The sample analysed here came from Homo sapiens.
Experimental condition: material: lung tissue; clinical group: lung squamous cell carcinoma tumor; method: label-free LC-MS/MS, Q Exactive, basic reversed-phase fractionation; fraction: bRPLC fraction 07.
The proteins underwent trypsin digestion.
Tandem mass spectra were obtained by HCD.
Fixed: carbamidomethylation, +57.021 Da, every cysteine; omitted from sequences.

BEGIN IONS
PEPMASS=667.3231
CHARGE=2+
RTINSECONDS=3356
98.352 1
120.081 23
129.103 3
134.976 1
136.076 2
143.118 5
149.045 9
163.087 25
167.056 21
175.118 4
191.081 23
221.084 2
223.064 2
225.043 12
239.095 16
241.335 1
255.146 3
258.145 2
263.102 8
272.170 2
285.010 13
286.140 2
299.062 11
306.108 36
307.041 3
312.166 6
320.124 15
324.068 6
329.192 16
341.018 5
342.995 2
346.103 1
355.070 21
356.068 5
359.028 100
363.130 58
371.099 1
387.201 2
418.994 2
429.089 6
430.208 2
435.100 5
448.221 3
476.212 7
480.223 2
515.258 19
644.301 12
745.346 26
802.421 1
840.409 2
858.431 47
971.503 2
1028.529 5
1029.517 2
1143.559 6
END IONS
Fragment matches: 363.130 (b3); 858.431 (y8); 306.108 (b2); 745.346 (y7); 163.087 (a1); 120.081 (immonium F); 191.081 (b1); 515.258 (y5); 329.192 (y3); 644.301 (y6); 476.212 (b4); 1143.559 (y11); 312.166 (y3-NH3); 1028.529 (y10); 175.118 (y1); 255.146 (y2-NH3); 448.221 (a4); 272.170 (y2); 971.503 (y9); 286.140 (internal-DGI)
Suggested sequence: [+43.0058]-FDGILTEGEGPR, probability 99%
Precursor mass error: +0.5 ppm | Protein match: ERO1-like protein alpha (ERO1A, Q96HE7) | Position in protein: 288-299 | Neutral mass: 1332.632 Da